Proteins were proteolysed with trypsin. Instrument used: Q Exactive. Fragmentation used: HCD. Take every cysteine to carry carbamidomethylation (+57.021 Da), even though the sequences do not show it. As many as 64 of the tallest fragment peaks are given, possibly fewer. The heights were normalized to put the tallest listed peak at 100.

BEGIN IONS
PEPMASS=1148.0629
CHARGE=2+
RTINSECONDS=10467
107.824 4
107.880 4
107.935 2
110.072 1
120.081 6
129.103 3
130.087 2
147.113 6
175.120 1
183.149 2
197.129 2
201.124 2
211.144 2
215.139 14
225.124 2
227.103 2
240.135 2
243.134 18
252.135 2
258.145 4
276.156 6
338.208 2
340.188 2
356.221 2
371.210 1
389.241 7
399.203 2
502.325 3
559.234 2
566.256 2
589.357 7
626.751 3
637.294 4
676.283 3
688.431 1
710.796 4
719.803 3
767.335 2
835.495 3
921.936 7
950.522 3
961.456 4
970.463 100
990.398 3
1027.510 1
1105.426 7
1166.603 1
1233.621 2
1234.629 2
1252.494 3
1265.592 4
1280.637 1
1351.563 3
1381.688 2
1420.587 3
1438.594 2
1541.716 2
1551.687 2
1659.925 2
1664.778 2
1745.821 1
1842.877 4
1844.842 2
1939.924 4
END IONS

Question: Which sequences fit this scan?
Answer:
#1 EIIPPGFCTNTDDFVSLLEK - very strong

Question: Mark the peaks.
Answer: 120.081 -> Imm-F, 129.103 -> y1-H2O+, 130.087 -> y1-NH3+, 147.113 -> y1+, 183.149 -> IP-CO internal, 201.124 -> SL internal, 211.144 -> IP internal, 215.139 -> a2+, 225.124 -> b2-H2O+, 243.134 -> b2+, 252.135 -> PPG internal, 258.145 -> y2-H2O+, 276.156 -> y2+, 338.208 -> b3-H2O+, 356.221 -> b3+, 389.241 -> y3+, 399.203 -> PPGF internal, 502.325 -> y4+, 559.234 -> PPGFC internal, 589.357 -> y5+, 688.431 -> y6+, 835.495 -> y7+, 921.936 -> y16++, 950.522 -> y8+, 961.456 -> y17-H2O++, 970.463 -> y17++, 1166.603 -> y10+, 1280.637 -> y11+, 1381.688 -> y12+, 1541.716 -> y13+, 1745.821 -> y15+, 1842.877 -> y16+, 1939.924 -> y17+

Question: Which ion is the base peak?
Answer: mz=970.463; ion=y17++; description=the last 17 residues (PPGFCTNTDDFVSLLEK), charge 2+

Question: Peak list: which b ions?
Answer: b2 and b3.

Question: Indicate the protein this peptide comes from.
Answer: Histone acetyltransferase type B catalytic subunit (HAT1, F1P5A3, Gallus gallus), residues 102 to 121.

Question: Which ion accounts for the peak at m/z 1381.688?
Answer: Assignment for m/z 1381.688: y12+, i.e. the last 12 residues (TNTDDFVSLLEK), charge 1+.